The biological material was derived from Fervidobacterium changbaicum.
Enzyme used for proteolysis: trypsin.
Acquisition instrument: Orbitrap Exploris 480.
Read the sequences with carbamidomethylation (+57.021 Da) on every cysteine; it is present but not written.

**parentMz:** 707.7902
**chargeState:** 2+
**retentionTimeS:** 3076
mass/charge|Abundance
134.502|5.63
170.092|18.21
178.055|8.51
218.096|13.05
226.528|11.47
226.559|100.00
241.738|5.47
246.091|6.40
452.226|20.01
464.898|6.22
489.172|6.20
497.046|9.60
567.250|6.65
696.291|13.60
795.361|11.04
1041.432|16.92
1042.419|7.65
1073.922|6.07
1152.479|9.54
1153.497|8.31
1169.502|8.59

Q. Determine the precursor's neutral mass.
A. It comes to 1413.566 Da, via (m/z − 1.00728) × 2.

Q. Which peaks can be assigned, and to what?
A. {"a2": 218.096, "b2": 246.091, "y3": 452.226, "b4": 489.172, "y4": 567.250, "y5": 696.291, "y6": 795.361, "y8": 1041.432, "y9-NH3": 1152.479, "y9": 1169.502}

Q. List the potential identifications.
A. NMQDMVEDYRN
Certainty: 99%

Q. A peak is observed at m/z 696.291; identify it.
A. Peak at m/z 696.291, assigned y5: the last 5 residues (EDYRN), charge 1+.

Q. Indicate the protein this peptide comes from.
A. Keratin, type II cytoskeletal 1 (KRT1, P04264, Homo sapiens), residues 258 to 268.